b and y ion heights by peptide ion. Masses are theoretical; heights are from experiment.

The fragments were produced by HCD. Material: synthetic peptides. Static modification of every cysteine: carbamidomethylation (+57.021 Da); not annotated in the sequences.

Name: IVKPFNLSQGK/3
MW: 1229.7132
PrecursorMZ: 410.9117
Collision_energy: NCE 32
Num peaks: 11
147.113 22 y1
204.134 100 y2
213.160 7 b2
332.193 35 y3
419.225 59 y4
445.740 32 y8²⁺
509.788 21 y9²⁺
532.309 24 y5
646.352 33 y6
793.420 29 y7
890.473 90 y8

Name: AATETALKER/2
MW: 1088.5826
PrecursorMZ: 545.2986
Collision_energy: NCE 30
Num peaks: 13
143.081 17 b2
175.119 14 y1
244.129 17 b3
304.162 10 y2
359.216 17 y6²⁺
423.738 14 y7²⁺
432.257 14 y3
474.261 100 y8²⁺
509.780 41 y9²⁺
616.378 34 y5
717.425 66 y6
846.468 21 y7
947.516 41 y8

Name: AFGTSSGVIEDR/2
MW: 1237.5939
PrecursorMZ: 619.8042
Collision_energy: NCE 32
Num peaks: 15
175.119 25 y1
219.113 32 b2
276.134 13 b3
290.146 20 y2
377.182 4 b4
419.188 13 y3
532.273 25 y4
584.286 3 y11²⁺
631.341 11 y5
688.362 40 y6
707.336 2 b8
775.394 45 y7
862.427 66 y8
963.474 23 y9
1020.496 100 y10

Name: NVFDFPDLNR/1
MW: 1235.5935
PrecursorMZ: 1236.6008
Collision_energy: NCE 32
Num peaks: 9
175.119 20 y1
214.119 7 b2
289.162 5 y2
361.187 3 b3
402.246 48 y3
476.214 8 b4
614.326 10 y5
761.394 100 y6
876.421 3 y7

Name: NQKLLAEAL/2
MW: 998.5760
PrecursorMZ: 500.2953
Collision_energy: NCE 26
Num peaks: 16
132.102 76 y1
203.139 100 y2
243.109 24 b2
332.182 6 y3
334.708 8 b6²⁺
371.204 5 b3
399.229 43 b7²⁺
403.219 11 y4
434.748 39 b8²⁺
484.288 16 b4
516.303 2 y5
597.372 32 b5
629.387 4 y6
668.409 32 b6
797.452 76 b7
868.489 58 b8

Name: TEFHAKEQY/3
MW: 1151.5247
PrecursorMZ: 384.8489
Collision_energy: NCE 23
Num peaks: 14
182.081 27 y1
231.098 21 b2
258.116 6 b4²⁺
310.140 2 y2
388.190 23 y6²⁺
422.203 3 b7²⁺
461.725 100 y7²⁺
486.233 8 b8²⁺
515.225 2 b4
526.246 94 y8²⁺
567.277 5 y4
586.262 1 b5
638.314 20 y5
775.373 4 y6